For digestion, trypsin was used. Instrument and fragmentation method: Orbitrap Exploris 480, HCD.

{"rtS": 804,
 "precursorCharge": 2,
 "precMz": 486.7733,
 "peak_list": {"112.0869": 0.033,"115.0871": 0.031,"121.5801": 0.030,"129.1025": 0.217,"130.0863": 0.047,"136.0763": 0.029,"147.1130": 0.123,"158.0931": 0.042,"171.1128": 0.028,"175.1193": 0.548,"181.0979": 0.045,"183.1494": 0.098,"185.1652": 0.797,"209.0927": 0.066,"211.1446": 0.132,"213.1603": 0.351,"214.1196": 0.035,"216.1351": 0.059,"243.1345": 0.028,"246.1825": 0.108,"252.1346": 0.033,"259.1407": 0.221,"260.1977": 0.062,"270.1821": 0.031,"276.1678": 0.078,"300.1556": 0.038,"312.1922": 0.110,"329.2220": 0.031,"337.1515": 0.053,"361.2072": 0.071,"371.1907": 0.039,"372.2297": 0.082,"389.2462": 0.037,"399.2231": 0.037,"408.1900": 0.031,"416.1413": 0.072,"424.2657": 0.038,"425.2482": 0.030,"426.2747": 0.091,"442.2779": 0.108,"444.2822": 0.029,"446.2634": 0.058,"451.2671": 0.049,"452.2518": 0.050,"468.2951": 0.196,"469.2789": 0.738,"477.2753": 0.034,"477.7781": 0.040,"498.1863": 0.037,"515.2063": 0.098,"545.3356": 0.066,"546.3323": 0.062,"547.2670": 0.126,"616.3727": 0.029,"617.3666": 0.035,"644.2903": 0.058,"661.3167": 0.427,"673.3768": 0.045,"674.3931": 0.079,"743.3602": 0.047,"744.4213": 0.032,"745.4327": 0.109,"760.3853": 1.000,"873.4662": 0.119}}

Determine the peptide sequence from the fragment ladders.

At charge 2+, a precursor m/z of 486.7733 gives a neutral mass of 971.532 Da.

The y ions, taken from the C-terminus, build up from water plus a proton (19.018):
y1 147.1130: +128.0952 = K
y2 246.1825: +99.0695 = V
y3 361.2072: +115.0247 = D
y ion 547.2670: +186.0598 = a gap that fits W, or A + D, or E + G (order open)
y ion 661.3167: +114.0497 = N
y ion 760.3853: +99.0686 = V
y ion 873.4662: +113.0809 = L/I
Difference between MH+ and the last y ion: 99.07 = V

b ions: N-terminus first, starting mass one proton (1.007):
b2 213.1603: +212.1530 = a gap that fits L/I + V (order open)
b4 426.2747: +213.1144 = a gap that fits G + R, or N + V (order open)

What the steps support is VLVN<186.0598>DVK; they leave the rest open. L is written for L/I.

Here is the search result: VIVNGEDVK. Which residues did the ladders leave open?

GE accounts for the 186.0598 gap (calc. 186.064).
Peptide mass: 971.529 Da (calculated).

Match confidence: firm, 99%
Fragment matches:
* 147.1130 = y1
* 246.1825 = y2
* 361.2072 = y3
* 547.2670 = y5
* 661.3167 = y6
* 760.3853 = y7
* 873.4662 = y8
* 213.1603 = b2
* 426.2747 = b4
* 129.1025 = y1-H2O
* 130.0863 = y1-NH3
* 644.2903 = y6-NH3
* 743.3602 = y7-NH3
* 185.1652 = a2
* 214.1196 = int. VN
* 416.1413 = int. NGED